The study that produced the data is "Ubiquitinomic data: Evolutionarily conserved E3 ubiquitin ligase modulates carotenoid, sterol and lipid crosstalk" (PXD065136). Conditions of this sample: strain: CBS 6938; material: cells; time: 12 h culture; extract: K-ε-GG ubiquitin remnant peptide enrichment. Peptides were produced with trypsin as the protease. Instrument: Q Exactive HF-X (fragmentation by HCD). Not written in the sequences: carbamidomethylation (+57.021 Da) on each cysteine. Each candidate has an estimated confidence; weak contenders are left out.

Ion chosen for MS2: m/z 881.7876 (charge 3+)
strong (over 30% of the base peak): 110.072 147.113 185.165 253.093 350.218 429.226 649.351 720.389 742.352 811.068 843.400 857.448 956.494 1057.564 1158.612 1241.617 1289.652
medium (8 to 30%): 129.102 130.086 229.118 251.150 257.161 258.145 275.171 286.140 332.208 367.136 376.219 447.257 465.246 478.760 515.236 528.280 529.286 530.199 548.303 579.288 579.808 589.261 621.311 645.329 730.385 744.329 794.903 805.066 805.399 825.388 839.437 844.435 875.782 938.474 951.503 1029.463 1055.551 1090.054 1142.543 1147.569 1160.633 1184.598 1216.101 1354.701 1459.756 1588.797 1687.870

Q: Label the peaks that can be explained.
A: 110.072 -> immonium H; 129.102 -> y1-H2O; 130.086 -> y1-NH3; 147.113 -> y1; 185.165 -> a2; 229.118 -> int(VE); 251.150 -> int(IH); 253.093 -> int(HD); 257.161 -> y2-H2O; 258.145 -> y2-NH3; 275.171 -> y2; 286.140 -> int(VEG); 332.208 -> b3-H2O; 350.218 -> b3; 367.136 -> int(HDN); 376.219 -> y3; 429.226 -> y8^2; 447.257 -> y4; 465.246 -> b4; 478.760 -> y9^2; 528.280 -> b9^2; 529.286 -> y10^2; 530.199 -> int(HDNY); 548.303 -> y5; 579.288 -> b5; 579.808 -> y11^2; 621.311 -> b11^2; 645.329 -> y12^2; 649.351 -> y6; 720.389 -> y7; 730.385 -> y14^2; 742.352 -> b6; 794.903 -> y15^2; 811.068 -> y22^3; 825.388 -> b7-H2O; 839.437 -> y8-H2O; 843.400 -> b7; 857.448 -> y8; 875.782 -> prec-H2O^3; 938.474 -> b8-H2O; 951.503 -> y18^2; 1055.551 -> b9; 1057.564 -> y10; 1090.054 -> y20^2; 1147.569 -> y21^2; 1158.612 -> y11; 1184.598 -> b10; 1216.101 -> y22^2; 1241.617 -> b11; 1289.652 -> y12; 1354.701 -> b12; 1459.756 -> y14; 1588.797 -> y15; 1687.870 -> y16

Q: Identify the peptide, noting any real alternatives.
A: VIHDNYTIVEGLMTTVHATTATQK
How sure: confident, 99%
Runners-up: none close